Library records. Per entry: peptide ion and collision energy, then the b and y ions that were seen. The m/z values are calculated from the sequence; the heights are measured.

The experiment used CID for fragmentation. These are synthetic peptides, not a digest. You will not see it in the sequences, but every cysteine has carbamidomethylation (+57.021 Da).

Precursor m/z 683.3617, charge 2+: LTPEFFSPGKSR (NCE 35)
215.139 1 "b2"; 262.151 1 "y2"; 312.192 1 "b3"; 316.180 1 "y6 2+"; 389.714 1 "y7 2+"; 390.246 1 "y3";
441.234 1 "b4"; 447.267 1 "y4"; 463.248 3 "y8 2+"; 527.769 1 "y9 2+"; 544.320 6 "y5"; 576.296 100 "y10 2+";
588.303 1 "b5"; 596.306 1 "b11 2+"; 626.820 4 "y11 2+"; 631.352 7 "y6"; 735.371 1 "b6"; 778.421 5 "y7";
822.403 1 "b7"; 919.456 1 "b8"; 925.489 6 "y8"; 976.477 1 "b9"; 1054.532 2 "y9"; 1104.572 1 "b10";
1151.584 5 "y10"; 1191.604 1 "b11"

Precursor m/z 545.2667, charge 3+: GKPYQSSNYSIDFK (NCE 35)
186.124 17 "b2"; 261.650 4 "y4 2+"; 283.176 2 "b3"; 287.653 6 "b5 2+"; 294.181 38 "y2"; 305.166 3 "y5 2+";
331.169 1 "b6 2+"; 374.685 7 "b7 2+"; 386.697 14 "y6 2+"; 409.208 15 "y3"; 431.706 9 "b8 2+"; 443.719 9 "y7 2+";
446.240 8 "b4"; 487.235 10 "y8 2+"; 513.238 31 "b9 2+"; 522.292 32 "y4"; 530.751 15 "y9 2+"; 556.754 6 "b10 2+";
574.298 7 "b5"; 594.780 6 "y10 2+"; 609.324 78 "y5"; 613.296 2 "b11 2+"; 661.330 12 "b6"; 670.810 78 "b12 2+";
676.312 3 "y11 2+"; 724.838 100 "y12 2+"; 744.344 5 "b13 2+"; 748.362 9 "b7"; 772.388 40 "y6"; 862.405 11 "b8";
886.430 18 "y7"; 973.463 2 "y8"; 1025.469 2 "b9"; 1060.495 4 "y9"; 1112.501 1 "b10"; 1188.553 1 "y10"

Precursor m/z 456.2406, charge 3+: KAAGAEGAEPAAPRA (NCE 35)
136.092 1 "b3 2+"; 172.108 1 "y3 2+"; 200.121 1 "b5 2+"; 200.139 1 "b2"; 207.627 1 "y4 2+"; 243.145 1 "y5 2+";
246.156 1 "y2"; 264.642 1 "b6 2+"; 271.176 1 "b3"; 291.672 100 "y6 2+"; 293.153 4 "b7 2+"; 328.672 8 "b8 2+";
343.209 10 "y3"; 356.193 5 "y7 2+"; 393.193 39 "b9 2+"; 399.235 5 "b5"; 414.246 13 "y4"; 420.222 12 "y9 2+";
441.719 23 "b10 2+"; 477.238 6 "b11 2+"; 484.743 2 "y10 2+"; 485.283 11 "y5"; 512.757 14 "b12 2+"; 520.262 4 "y11 2+";
528.278 6 "b6"; 548.773 5 "y12 2+"; 561.283 3 "b13 2+"; 582.336 40 "y6"; 584.291 5 "y13 2+"; 585.299 5 "b7";
639.333 12 "b14 2+"; 656.336 9 "b8"; 711.378 1 "y7"; 782.416 1 "y8"; 785.379 37 "b9"; 839.437 1 "y9";
882.432 1 "b10"; 953.469 1 "b11"; 968.480 1 "y10"; 1024.506 1 "b12"; 1039.517 1 "y11"

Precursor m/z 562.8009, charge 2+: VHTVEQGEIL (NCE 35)
237.135 1 "b2"; 245.186 13 "y2"; 338.182 1 "b3"; 374.229 1 "y3"; 376.190 1 "b7 2+"; 431.250 4 "y4";
437.251 2 "b4"; 440.712 19 "b8 2+"; 497.254 100 "b9 2+"; 513.267 1 "y9 2+"; 566.293 1 "b5"; 688.351 3 "y6";
694.352 8 "b6"; 751.373 2 "b7"; 787.420 1 "y7"; 880.416 59 "b8"; 888.467 1 "y8"; 993.500 17 "b9";
1025.526 1 "y9"

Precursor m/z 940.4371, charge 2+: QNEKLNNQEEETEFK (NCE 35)
294.181 27 "y2"; 372.151 6 "b3"; 421.212 1 "b7 2+"; 423.224 6 "y3"; 485.241 1 "b8 2+"; 500.246 3 "b4";
524.271 41 "y4"; 577.254 12 "y9 2+"; 613.330 5 "b5"; 614.284 1 "b10 2+"; 634.276 1 "y10 2+"; 653.314 38 "y5";
690.818 1 "y11 2+"; 727.373 8 "b6"; 729.329 3 "b12 2+"; 754.865 40 "y12 2+"; 782.357 37 "y6"; 793.850 8 "b13 2+";
819.386 36 "y13 2+"; 841.416 7 "b7"; 867.384 36 "b14 2+"; 876.408 22 "y14 2+"; 911.399 30 "y7"; 969.475 4 "b8";
1039.458 23 "y8"; 1098.517 6 "b9"; 1153.501 41 "y9"; 1227.560 7 "b10"; 1267.544 100 "y10"; 1356.603 10 "b11";
1380.628 78 "y11"; 1457.650 3 "b12"; 1508.723 13 "y12"; 1586.693 19 "b13"; 1637.765 4 "y13"; 1733.761 2 "b14";
1751.808 1 "y14"

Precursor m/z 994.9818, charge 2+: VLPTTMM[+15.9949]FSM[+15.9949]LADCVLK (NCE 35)
359.265 1 "y3"; 411.260 1 "b4"; 483.243 1 "y8 2+"; 512.308 1 "b5"; 519.296 5 "y4"; 600.294 1 "y10 2+";
634.323 7 "y5"; 643.348 2 "b6"; 705.360 6 "y6"; 739.332 1 "y12 2+"; 790.384 4 "b7"; 818.444 3 "y7";
840.379 1 "y14 2+"; 888.906 100 "y15 2+"; 937.452 5 "b8"; 945.448 2 "y16 2+"; 965.479 4 "y8"; 1024.484 1 "b9";
1052.511 5 "y9"; 1171.520 2 "b10"; 1199.580 5 "y10"; 1284.604 4 "b11"; 1346.615 7 "y11"; 1355.641 6 "b12";
1470.668 3 "b13"; 1477.656 4 "y12"; 1578.703 2 "y13"; 1630.698 2 "b14"; 1679.751 1 "y14"; 1729.767 2 "b15";
1776.804 1 "y15"; 1842.851 7 "b16"

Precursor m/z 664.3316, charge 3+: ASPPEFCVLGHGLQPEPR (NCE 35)
249.637 1 "y4 2+"; 256.129 1 "b3"; 272.172 6 "y2"; 313.666 1 "y5 2+"; 353.182 1 "b4"; 370.208 1 "y6 2+";
398.719 1 "y7 2+"; 467.249 1 "y8 2+"; 482.225 1 "b5"; 495.759 3 "y9 2+"; 498.267 6 "y4"; 552.301 2 "y10 2+";
598.282 1 "b11 2+"; 601.836 1 "y11 2+"; 626.326 3 "y5"; 629.293 1 "b6"; 681.851 3 "y12 2+"; 683.335 1 "b13 2+";
739.410 1 "y6"; 747.364 7 "b14 2+"; 755.385 3 "y13 2+"; 796.431 2 "y7"; 819.906 2 "y14 2+"; 860.412 7 "b16 2+";
868.433 62 "y15 2+"; 888.392 1 "b8"; 916.959 100 "y16 2+"; 933.490 1 "y8"; 990.512 1 "y9"; 1001.476 1 "b9";
1058.498 1 "b10"; 1103.596 1 "y10"; 1195.556 1 "b11"; 1202.664 1 "y11"; 1365.662 1 "b13"; 1493.721 1 "b14"

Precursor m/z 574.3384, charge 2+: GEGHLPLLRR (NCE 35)
175.119 6 "y1"; 187.071 1 "b2"; 244.093 1 "b3"; 296.148 1 "b6 2+"; 327.724 1 "y5 2+"; 331.220 1 "y2";
352.690 1 "b7 2+"; 381.152 7 "b4"; 384.266 2 "y6 2+"; 409.232 1 "b8 2+"; 444.304 4 "y3"; 452.796 4 "y7 2+";
481.306 100 "y8 2+"; 487.283 4 "b9 2+"; 494.236 20 "b5"; 545.828 7 "y9 2+"; 557.388 38 "y4"; 591.289 1 "b6";
654.441 19 "y5"; 704.373 3 "b7"; 767.525 4 "y6"; 817.457 2 "b8"; 904.584 6 "y7"; 961.605 1 "y8";
973.558 13 "b9"; 1090.648 1 "y9"

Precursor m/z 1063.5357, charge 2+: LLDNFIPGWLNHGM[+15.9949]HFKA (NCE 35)
342.202 1 "b3"; 365.218 1 "y3"; 456.245 2 "b4"; 502.277 2 "y4"; 603.314 13 "b5"; 628.803 1 "y10 2+";
649.313 1 "y5"; 657.314 1 "y11 2+"; 705.840 12 "y12 2+"; 706.334 12 "y6"; 716.398 10 "b6"; 739.383 1 "b13 2+";
762.382 3 "y13 2+"; 812.901 2 "b14 2+"; 813.451 1 "b7"; 835.917 2 "y14 2+"; 843.393 5 "y7"; 870.472 1 "b8";
881.430 4 "b15 2+"; 892.938 19 "y15 2+"; 950.452 8 "y16 2+"; 954.964 11 "b16 2+"; 957.436 10 "y8"; 1006.994 5 "y17 2+";
1019.012 22 "b17 2+"; 1070.520 1 "y9"; 1169.635 2 "b10"; 1256.599 2 "y10"; 1283.678 2 "b11"; 1313.621 4 "y11";
1410.674 100 "y12"; 1420.737 5 "b12"; 1477.759 2 "b13"; 1523.758 5 "y13"; 1624.794 2 "b14"; 1670.826 1 "y14";
1761.853 2 "b15"; 1784.869 1 "y15"; 1908.921 1 "b16"

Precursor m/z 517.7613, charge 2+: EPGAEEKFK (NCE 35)
147.113 1 "y1"; 227.103 4 "b2"; 276.163 2 "y4 2+"; 284.124 1 "b3"; 294.181 9 "y2"; 340.684 1 "y5 2+";
355.161 1 "b4"; 371.174 1 "b7 2+"; 376.203 1 "y6 2+"; 404.714 21 "y7 2+"; 422.276 12 "y3"; 444.709 6 "b8 2+";
453.240 100 "y8 2+"; 484.204 4 "b5"; 551.319 19 "y4"; 613.246 4 "b6"; 680.361 11 "y5"; 741.341 1 "b7";
751.398 1 "y6"; 808.420 11 "y7"; 888.410 7 "b8"; 905.473 1 "y8"

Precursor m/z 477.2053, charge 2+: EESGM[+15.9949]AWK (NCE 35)
147.113 56 "y1"; 259.092 24 "b2"; 276.136 38 "y4 2+"; 333.192 70 "y2"; 346.124 13 "b3"; 348.163 66 "y6 2+";
403.146 50 "b4"; 404.229 100 "y3"; 550.181 7 "b5"; 551.265 32 "y4"; 608.286 51 "y5"; 621.218 4 "b6";
695.318 58 "y6"; 807.298 45 "b7"; 824.361 24 "y7"

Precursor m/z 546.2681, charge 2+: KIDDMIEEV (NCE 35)
242.186 3 "b2"; 247.129 19 "y2"; 302.144 1 "b5 2+"; 357.213 7 "b3"; 376.171 22 "y3"; 423.207 8 "b7 2+";
472.240 8 "b4"; 487.729 100 "b8 2+"; 489.255 12 "y4"; 603.281 18 "b5"; 620.296 3 "y5"; 716.365 72 "b6";
735.323 3 "y6"; 845.407 74 "b7"; 850.350 2 "y7"; 974.450 79 "b8"

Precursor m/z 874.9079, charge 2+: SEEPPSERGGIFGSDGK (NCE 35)
319.161 1 "y3"; 346.124 1 "b3"; 406.193 1 "y4"; 419.209 1 "y9 2+"; 443.177 1 "b4"; 463.215 3 "y5";
485.217 1 "b9 2+"; 497.259 1 "y10 2+"; 540.230 1 "b5"; 605.297 2 "y12 2+"; 610.283 5 "y6"; 627.262 1 "b6";
653.823 1 "y13 2+"; 672.315 1 "b13 2+"; 702.349 100 "y14 2+"; 715.831 1 "b14 2+"; 723.367 1 "y7"; 756.305 1 "b7";
766.871 13 "y15 2+"; 773.344 1 "b15 2+"; 780.389 1 "y8"; 801.855 1 "b16 2+"; 831.392 3 "y16 2+"; 837.410 4 "y9";
912.406 1 "b8"; 969.427 1 "b9"; 993.511 4 "y10"; 1026.449 1 "b10"; 1122.554 1 "y11"; 1139.533 6 "b11";
1209.586 1 "y12"; 1286.601 4 "b12"; 1306.639 4 "y13"; 1343.623 1 "b13"; 1403.691 3 "y14"; 1430.655 1 "b14";
1532.734 1 "y15"; 1545.682 11 "b15"; 1602.703 1 "b16"

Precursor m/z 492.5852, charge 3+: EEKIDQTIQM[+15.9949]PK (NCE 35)
147.113 1 "y1"; 194.097 1 "b3 2+"; 244.166 3 "y2"; 250.639 1 "b4 2+"; 259.092 1 "b2"; 260.133 3 "y4 2+";
308.153 1 "b5 2+"; 316.675 8 "y5 2+"; 367.199 8 "y6 2+"; 372.182 1 "b6 2+"; 387.187 1 "b3"; 391.201 10 "y3";
422.706 4 "b7 2+"; 431.229 3 "y7 2+"; 479.248 7 "b8 2+"; 488.742 1 "y8 2+"; 500.271 1 "b4"; 519.260 100 "y4";
543.277 1 "b9 2+"; 609.332 3 "y10 2+"; 615.298 3 "b5"; 616.795 15 "b10 2+"; 632.344 25 "y5"; 673.853 3 "y11 2+";
733.391 14 "y6"; 743.357 1 "b6"; 844.405 2 "b7"; 861.450 1 "y7"; 957.489 1 "b8"; 1089.561 1 "y9"